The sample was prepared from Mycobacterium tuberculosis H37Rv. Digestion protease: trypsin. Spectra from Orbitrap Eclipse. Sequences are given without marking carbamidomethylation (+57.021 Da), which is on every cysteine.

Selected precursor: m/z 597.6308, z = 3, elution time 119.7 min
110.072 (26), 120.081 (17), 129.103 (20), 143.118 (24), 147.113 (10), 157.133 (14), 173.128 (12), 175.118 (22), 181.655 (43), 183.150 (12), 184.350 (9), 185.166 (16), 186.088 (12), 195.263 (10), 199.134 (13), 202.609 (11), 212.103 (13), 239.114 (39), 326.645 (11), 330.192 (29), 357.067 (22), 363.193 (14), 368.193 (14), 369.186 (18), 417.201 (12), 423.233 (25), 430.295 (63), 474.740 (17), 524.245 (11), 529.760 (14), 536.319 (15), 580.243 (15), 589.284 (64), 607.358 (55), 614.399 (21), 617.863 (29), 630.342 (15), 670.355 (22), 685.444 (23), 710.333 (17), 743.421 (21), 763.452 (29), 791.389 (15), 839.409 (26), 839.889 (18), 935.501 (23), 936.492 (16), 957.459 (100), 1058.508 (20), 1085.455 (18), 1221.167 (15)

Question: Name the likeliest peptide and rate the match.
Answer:
- LPSEHEYGN(deam)GVAIFTR | strong

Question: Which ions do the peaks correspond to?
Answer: immonium H = 110.072 | immonium F = 120.081 | y1 = 175.118 | a2 = 183.150 | y3 = 423.233 | y4 = 536.319 | y5 = 607.358 | y7 = 763.452 | y15++ = 839.409 | y9 = 935.501 | b10 = 1085.455

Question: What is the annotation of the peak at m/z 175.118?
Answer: Ion: y1. m/z: 175.118. Corresponds to the last residue (R), charge 1+.

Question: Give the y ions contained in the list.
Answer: y1, y3, y4, y5, y7, y9 and y15.

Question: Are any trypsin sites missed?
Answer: It has none.

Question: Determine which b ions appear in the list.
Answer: b10.